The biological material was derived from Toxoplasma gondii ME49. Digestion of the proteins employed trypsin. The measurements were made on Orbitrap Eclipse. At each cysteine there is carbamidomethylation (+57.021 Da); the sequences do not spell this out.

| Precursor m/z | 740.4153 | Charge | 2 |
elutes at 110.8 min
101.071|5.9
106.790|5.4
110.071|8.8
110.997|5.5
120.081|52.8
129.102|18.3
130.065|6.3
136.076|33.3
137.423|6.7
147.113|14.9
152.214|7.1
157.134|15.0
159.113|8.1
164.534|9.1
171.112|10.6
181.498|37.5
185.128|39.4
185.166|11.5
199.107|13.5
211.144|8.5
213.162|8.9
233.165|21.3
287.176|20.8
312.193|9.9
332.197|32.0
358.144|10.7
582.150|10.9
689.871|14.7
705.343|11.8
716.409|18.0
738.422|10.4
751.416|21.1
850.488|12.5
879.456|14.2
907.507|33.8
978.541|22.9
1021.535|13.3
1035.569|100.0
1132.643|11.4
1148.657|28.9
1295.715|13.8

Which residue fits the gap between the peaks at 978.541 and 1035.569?
That is a gap of 57.028, so it matches glycine (G) (residue mass 57.021).

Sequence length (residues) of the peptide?
15 residues in total.

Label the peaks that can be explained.
120.081,F immonium
129.102,y1-H2O
147.113,y1
157.134,a2
171.112,int IG
185.128,b2
332.197,b3
751.416,y7
850.488,y8
907.507,y9
978.541,y10
1035.569,y11
1148.657,y12
1295.715,y13

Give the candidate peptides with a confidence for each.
{"IAFIGAGVMAFALAK": 0.90}